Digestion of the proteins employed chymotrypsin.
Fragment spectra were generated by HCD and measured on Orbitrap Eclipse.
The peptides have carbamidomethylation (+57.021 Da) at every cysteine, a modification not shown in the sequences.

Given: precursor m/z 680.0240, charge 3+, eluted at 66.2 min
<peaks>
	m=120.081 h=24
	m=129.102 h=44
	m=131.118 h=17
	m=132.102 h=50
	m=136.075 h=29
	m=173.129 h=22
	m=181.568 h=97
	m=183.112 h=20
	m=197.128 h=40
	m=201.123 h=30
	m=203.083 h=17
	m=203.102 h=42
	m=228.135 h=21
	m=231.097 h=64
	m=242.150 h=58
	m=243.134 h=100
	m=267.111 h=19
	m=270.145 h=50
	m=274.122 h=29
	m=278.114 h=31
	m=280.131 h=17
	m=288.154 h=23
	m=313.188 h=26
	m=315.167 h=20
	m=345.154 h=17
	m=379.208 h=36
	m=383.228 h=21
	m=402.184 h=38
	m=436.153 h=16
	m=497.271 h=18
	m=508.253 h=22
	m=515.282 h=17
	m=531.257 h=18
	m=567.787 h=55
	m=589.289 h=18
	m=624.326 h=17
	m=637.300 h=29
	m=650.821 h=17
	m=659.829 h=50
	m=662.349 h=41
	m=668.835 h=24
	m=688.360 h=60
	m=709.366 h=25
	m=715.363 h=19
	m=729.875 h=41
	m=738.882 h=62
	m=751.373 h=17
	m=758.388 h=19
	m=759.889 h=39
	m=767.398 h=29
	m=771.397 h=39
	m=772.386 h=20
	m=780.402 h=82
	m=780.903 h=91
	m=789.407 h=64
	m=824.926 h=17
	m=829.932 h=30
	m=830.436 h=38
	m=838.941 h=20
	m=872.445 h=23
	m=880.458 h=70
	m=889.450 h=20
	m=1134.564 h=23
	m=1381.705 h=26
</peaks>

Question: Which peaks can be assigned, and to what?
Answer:
- y2-H2O, 243.134
- b13-NH3 2+, 780.903
- b13-H2O 2+, 780.402
- b15-H2O 2+, 880.458
- TE internal, 231.097
- b13 2+, 789.407
- b12 2+, 738.882
- b11 2+, 688.360
- b2, 242.150
- b9 2+, 567.787
- y1, 132.102
- TT internal, 203.102
- b12-H2O 2+, 729.875
- y14 2+, 830.436
- b3, 379.208
- TV internal, 201.123
- b14-H2O 2+, 829.932
- b5, 637.300
- b9, 1134.564
- b4, 508.253
- TV-CO internal, 173.129
- LN internal, 228.135
- b14 2+, 838.941
- b15 2+, 889.450
- TV-H2O internal, 183.112
- HE internal, 267.111
- b10 2+, 624.326

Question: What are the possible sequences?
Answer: IQHEELNNRIQTTVTEL (very high)

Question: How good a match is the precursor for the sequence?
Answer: By calculation the m/z is 680.0236, which means an error of +0.5 ppm.